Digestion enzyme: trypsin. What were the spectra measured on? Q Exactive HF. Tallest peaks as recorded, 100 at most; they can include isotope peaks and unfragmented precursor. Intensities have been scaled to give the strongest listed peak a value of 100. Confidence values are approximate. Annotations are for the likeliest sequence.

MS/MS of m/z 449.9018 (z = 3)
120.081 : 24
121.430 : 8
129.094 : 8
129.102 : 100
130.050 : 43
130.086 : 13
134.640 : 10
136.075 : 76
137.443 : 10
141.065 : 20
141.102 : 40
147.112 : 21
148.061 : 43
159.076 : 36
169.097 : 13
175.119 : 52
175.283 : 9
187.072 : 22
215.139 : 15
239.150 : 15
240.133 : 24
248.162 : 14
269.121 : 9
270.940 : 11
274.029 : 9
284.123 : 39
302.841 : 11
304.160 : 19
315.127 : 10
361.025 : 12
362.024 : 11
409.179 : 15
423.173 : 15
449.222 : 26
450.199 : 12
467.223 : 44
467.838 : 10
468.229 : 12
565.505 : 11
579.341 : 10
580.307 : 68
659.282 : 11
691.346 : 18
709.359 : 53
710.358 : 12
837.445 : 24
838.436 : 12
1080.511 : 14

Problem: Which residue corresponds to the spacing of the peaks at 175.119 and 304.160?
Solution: Gap of 129.041 observed, consistent with residue mass 129.043 for glutamate (E).

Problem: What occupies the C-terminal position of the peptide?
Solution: Arginine [R].

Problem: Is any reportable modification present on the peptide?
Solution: No modification to report.

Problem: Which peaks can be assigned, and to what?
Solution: y1 175.12, y2 304.16, y3 467.22, y4 580.31, y5 709.36, y6 837.45, y8 1080.51, y5-H2O 691.35, int(PAD) 284.12, int(ADQ) 315.13, immonium Y 136.08, y3 M+1 468.23, y5 M+1 710.36

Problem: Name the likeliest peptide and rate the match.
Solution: VPADQKELYER
Match confidence: firm

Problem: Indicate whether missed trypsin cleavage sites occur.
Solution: After K6; 1 in total.

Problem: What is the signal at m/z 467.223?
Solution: Peak m/z 467.223 -> y3: the last 3 residues (YER), charge 1+.

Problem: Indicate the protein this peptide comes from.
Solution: Probable mannosyl-oligosaccharide alpha-1,2-mannosidase 1B (mns1B, Q4WRZ5, Aspergillus fumigatus), residues 376 to 386.